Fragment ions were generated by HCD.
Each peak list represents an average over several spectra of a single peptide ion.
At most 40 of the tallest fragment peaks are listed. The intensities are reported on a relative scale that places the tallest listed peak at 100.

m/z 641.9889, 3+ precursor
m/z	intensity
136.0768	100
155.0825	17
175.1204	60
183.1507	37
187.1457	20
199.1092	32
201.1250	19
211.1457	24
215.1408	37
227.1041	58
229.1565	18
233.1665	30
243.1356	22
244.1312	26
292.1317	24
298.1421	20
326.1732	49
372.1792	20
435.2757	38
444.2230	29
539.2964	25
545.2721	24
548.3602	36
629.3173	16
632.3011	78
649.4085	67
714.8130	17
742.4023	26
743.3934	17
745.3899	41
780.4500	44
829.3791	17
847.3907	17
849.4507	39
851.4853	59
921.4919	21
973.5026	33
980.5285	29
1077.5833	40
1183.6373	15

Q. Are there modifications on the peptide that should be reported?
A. No, none.

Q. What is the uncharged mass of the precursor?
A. Neutral mass = 3 × (m/z − 1.00728) = 1922.945 Da.

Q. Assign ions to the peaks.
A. 175.12 (y1 +R), 435.28 (y3 +FI), 548.36 (y4 +L), 649.41 (y5 +T), 780.45 (y6 +M), 851.49 (y7 +A), 980.53 (y8 +E), 1077.58 (y9 +P), 539.30 (y9^2), 847.39 (b8), 829.38 (b8-H2O), 298.14 (int. PEA), 136.08 (imm. Y)

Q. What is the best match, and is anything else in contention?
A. LGYEGPETPEAMTLFIR
P(correct): 99%

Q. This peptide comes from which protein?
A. Uncharacterized electron transport protein YkgF (ykgF, P77536), residues 173 to 189.